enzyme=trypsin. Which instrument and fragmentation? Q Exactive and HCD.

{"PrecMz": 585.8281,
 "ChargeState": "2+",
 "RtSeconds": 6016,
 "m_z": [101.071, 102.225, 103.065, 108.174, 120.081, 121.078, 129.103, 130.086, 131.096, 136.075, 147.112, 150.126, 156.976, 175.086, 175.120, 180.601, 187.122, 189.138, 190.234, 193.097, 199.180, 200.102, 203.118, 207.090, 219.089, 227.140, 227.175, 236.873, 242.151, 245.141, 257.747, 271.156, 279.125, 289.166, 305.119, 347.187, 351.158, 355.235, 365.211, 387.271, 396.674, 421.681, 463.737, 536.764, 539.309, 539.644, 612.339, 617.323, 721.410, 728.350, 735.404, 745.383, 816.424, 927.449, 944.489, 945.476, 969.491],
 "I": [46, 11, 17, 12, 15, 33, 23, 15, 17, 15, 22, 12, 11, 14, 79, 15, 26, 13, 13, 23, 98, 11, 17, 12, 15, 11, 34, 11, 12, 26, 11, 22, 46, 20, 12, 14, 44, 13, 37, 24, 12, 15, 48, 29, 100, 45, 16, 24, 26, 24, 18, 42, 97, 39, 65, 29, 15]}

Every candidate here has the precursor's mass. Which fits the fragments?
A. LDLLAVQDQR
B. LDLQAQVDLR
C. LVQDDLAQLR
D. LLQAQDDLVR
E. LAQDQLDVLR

The answer is D.

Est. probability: 0.99
Ions assigned:
| m/z | ion |
|---|---|
| 199.180 | a2 |
| 816.424 | y7 |
| 175.120 | y1 |
| 944.489 | y8 |
| 463.737 | y8-H2O²⁺ |
| 101.071 | Imm-Q |
| 745.383 | y6 |
| 927.449 | y8-NH3 |
| 227.175 | b2 |
| 617.323 | y5 |
| 387.271 | y3 |
| 728.350 | y6-NH3 |
| 355.235 | b3 |